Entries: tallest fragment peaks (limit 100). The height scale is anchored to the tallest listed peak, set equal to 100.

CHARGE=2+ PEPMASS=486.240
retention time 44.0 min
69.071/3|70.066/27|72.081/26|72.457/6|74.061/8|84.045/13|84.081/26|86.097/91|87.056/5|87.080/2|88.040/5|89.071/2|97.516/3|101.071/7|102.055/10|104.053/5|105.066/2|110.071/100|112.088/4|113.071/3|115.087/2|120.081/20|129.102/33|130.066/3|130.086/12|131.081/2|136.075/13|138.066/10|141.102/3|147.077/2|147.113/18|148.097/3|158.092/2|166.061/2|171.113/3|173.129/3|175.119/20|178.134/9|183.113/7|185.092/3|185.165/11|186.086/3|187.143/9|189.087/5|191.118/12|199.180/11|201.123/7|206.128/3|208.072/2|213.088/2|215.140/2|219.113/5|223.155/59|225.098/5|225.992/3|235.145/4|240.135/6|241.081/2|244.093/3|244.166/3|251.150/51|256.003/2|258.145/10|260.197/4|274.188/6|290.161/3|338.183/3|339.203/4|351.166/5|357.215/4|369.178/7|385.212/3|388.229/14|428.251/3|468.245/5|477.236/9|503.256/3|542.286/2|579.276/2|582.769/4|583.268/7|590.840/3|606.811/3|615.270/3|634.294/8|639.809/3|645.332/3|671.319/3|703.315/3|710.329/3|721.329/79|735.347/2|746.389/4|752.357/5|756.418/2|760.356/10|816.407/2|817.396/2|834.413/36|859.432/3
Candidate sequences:
- HLSMDNVR - high
Mods: none
Formula: C39H66N14O13S
Monoisotopic mass: 970.4654 Da
Matched intensity: 55%
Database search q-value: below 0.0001
Neutral mass: 970.465 Da
Peak labels:
m/z 72.081: V immonium
m/z 86.097: L/I immonium
m/z 87.056: N immonium
m/z 88.040: D immonium
m/z 104.053: M immonium
m/z 110.071: H immonium
m/z 112.088: R-NH3 immonium
m/z 158.092: y1-NH3
m/z 173.129: int. LS-CO
m/z 175.119: y1
m/z 183.113: int. LS-H2O
m/z 201.123: int. LS
m/z 223.155: a2
m/z 251.150: b2
m/z 274.188: y2
m/z 338.183: b3
m/z 388.229: y3
m/z 477.236: precursor-H2O^2+
m/z 503.256: y4
m/z 634.294: y5
m/z 703.315: y6-H2O
m/z 721.329: y6
m/z 816.407: y7-H2O
m/z 834.413: y7

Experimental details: Source organism: Arabidopsis thaliana. The sample: material: seedlings; time: 8 days growth, 6 h biotin labelling; medium: liquid medium; extract: streptavidin-purified biotinylated proteins, on-bead trypsin digest. For digestion, trypsin was used. Instrument: Q Exactive Plus.